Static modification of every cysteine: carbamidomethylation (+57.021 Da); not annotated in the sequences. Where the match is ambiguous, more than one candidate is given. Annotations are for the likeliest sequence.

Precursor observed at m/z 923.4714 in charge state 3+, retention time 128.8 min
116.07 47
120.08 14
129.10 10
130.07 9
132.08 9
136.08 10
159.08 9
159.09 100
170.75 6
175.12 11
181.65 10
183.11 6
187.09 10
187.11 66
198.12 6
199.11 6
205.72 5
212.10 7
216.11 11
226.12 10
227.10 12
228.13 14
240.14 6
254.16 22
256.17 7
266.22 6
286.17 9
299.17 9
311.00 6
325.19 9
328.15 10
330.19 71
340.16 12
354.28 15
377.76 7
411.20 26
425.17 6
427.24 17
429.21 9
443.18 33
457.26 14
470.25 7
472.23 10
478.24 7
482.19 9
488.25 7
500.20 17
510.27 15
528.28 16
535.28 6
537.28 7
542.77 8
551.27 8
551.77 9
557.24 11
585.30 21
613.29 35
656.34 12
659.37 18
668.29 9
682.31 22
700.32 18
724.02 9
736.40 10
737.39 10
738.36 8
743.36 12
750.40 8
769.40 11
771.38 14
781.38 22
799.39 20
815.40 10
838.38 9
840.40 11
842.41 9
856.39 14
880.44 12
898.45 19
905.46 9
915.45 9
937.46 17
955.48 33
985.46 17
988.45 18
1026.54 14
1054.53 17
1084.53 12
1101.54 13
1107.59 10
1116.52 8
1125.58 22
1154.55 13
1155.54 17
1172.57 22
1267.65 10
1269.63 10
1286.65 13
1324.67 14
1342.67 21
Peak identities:
159.09,Imm-W
187.11,y2
116.07,y1
613.29,internal PETDGL
443.18,internal PETD
411.20,b6-H2O
1125.58,y12-H2O
1172.57,b13
1342.67,b15
988.45,b11
1155.54,b13-NH3
528.28,b7
510.27,b7-H2O
856.39,b10-H2O
1324.67,b15-H2O
228.13,internal GVA
1154.55,b13-H2O
1101.54,b12
656.34,b8
743.36,b9
1084.53,b12-NH3
340.16,b5-H2O
1267.65,b14-H2O
328.15,internal PET
299.17,internal AVQ
159.08,b2
429.21,b6
325.19,y4-H2O
286.17,y3
212.10,b3-H2O
256.17,internal VVG
Peptide call: GTAGAAVQSMNLALGWPETDGLSVVGVAP
Posterior probability: 90%
Alternative assignments: none found
Modified residues: none | Monoisotopic mass: 2767.3851 Da | Bond coverage: 12 of 28 | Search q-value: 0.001 | Source protein: N-acetyl-gamma-glutamyl-phosphate reductase (argC, P9WPZ9) | Order taken from the database: G1-T2, A3-A6, M10-N11, L14-G15, W16-G26

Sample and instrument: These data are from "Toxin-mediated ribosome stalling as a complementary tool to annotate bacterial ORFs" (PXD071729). The specimen is from Mycobacterium tuberculosis H37Rv. The enzyme used for digestion was trypsin. Spectrometer: Orbitrap Eclipse.